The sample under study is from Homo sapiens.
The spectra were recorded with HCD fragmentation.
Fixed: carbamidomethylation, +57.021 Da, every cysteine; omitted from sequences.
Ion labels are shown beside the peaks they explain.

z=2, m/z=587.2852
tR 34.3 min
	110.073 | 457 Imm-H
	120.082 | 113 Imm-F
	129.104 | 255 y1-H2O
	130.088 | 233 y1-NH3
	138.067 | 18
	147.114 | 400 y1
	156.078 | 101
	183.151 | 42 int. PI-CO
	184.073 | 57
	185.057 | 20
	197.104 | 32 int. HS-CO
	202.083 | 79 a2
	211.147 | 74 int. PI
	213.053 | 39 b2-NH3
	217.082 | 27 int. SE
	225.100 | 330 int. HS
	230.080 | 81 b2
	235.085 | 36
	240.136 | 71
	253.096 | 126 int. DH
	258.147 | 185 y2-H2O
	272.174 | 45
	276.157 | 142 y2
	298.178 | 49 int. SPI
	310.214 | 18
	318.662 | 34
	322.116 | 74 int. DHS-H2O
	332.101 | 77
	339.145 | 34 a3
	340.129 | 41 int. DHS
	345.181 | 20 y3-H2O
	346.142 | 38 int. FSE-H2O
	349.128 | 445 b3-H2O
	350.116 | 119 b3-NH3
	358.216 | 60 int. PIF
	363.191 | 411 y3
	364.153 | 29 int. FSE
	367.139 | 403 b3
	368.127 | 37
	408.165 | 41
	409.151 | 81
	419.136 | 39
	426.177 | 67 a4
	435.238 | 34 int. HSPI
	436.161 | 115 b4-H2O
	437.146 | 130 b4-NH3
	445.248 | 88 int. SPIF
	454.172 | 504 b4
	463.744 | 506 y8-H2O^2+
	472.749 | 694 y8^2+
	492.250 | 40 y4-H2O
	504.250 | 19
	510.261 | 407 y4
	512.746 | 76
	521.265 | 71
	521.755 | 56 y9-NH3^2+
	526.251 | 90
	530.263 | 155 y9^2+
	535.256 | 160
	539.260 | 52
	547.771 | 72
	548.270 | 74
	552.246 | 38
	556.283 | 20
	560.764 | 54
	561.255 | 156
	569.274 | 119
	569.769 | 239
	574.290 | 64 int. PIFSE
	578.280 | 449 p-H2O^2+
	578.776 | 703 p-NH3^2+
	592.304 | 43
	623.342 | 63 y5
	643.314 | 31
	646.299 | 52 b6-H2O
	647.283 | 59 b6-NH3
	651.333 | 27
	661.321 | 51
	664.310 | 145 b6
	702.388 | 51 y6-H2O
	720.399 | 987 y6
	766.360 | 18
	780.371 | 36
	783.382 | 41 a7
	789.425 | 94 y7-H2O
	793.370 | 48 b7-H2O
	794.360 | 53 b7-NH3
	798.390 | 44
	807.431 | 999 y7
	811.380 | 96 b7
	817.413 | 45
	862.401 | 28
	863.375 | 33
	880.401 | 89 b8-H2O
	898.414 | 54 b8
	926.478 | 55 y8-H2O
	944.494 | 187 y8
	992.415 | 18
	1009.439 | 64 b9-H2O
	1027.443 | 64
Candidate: NDHSPIFSEK, secure, 99%
Modifications: none | Elemental formula: C51H76N14O18 | Precursor mass error: +8.2 ppm | Share of listed intensity explained: 83% | Taxon: Homo sapiens | Observed mass: 1172.556 Da | Residues the ladder does not order: none